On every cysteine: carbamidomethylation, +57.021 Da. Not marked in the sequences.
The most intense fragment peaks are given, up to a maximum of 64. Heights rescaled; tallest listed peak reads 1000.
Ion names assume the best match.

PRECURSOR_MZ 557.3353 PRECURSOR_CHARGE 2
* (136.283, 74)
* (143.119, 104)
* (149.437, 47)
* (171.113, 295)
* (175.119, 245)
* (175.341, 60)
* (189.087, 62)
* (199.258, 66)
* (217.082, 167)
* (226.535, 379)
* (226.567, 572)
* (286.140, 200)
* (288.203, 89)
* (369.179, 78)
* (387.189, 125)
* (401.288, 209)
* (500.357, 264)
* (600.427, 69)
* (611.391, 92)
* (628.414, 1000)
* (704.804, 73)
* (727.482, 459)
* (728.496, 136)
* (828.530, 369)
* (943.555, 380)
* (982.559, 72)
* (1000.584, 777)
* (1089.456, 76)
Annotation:
175.119	y1 +R
288.203	y2 +I
401.288	y3 +L
500.357	y4 +V
628.414	y5 +Q
727.482	y6 +V
828.530	y7 +T
943.555	y8 +D
1000.584	y9 +G
171.113	b2 +LG
286.140	b3 +D
387.189	b4 +T
611.391	y5-NH3
982.559	y9-H2O
369.179	b4-H2O
143.119	a2
189.087	int(DT-CO)
217.082	int(DT)
ID: LGDTVQVLIR
Reliability: 99%
Elemental formula: C49H88N14O15
Theoretical neutral mass: 1112.6554 Da
Error: +0.6 ppm
Explained intensity: 76%
Cleavages seen: 9 of 9
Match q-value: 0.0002
Protein's organism: Fervidobacterium gondwanense
Neutral mass: 1112.656 Da
Residues whose order the peaks leave open: none

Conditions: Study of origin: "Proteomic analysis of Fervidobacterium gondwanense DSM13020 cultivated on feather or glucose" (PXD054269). Sample: Fervidobacterium gondwanense DSM 13020. Recorded for this sample: strain: DSM 13020; genome: CP126501. Proteolysis was carried out with trypsin. Instrument = Orbitrap Exploris 480.